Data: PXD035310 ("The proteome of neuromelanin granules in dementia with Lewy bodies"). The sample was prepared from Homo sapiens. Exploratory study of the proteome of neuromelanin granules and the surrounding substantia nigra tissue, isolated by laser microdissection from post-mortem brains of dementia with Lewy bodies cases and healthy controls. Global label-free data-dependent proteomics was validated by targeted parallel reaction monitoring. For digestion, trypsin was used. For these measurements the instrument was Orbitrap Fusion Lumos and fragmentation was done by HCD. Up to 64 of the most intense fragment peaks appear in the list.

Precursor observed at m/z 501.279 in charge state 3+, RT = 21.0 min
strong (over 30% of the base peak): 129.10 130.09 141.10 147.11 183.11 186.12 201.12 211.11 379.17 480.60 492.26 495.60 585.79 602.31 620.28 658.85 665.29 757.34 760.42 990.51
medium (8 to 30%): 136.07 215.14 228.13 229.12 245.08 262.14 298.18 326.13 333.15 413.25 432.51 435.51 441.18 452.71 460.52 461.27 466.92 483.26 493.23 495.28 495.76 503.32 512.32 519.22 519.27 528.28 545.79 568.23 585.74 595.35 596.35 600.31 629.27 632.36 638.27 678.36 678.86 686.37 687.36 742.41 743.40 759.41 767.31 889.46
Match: (cam)-KLNVTEQEKIDK
Posterior probability: 80%
Not ruled out: K(cam)LNVTEQEKIDK (confidence 10%)
Source protein: Alpha-enolase (ENO1, P06733) | Location: 81-92 | Protein's organism: Homo sapiens | Precursor neutral mass: 1500.815 Da
Matched peaks, assuming the first: {"129.10": "y1-H2O", "130.09": "y1-NH3", "141.10": "b2-H2O++", "147.11": "y1", "186.12": "b1", "262.14": "y2", "298.18": "b5-H2O++", "413.25": "b3", "495.28": "precursor-H2O+++", "495.60": "precursor-NH3+++", "495.76": "y8++", "503.32": "y4", "512.32": "b4", "595.35": "b5-H2O", "602.31": "y10++", "632.36": "y5", "658.85": "y11++", "678.36": "b11++", "742.41": "b6", "760.42": "y6", "889.46": "y7", "990.51": "y8"}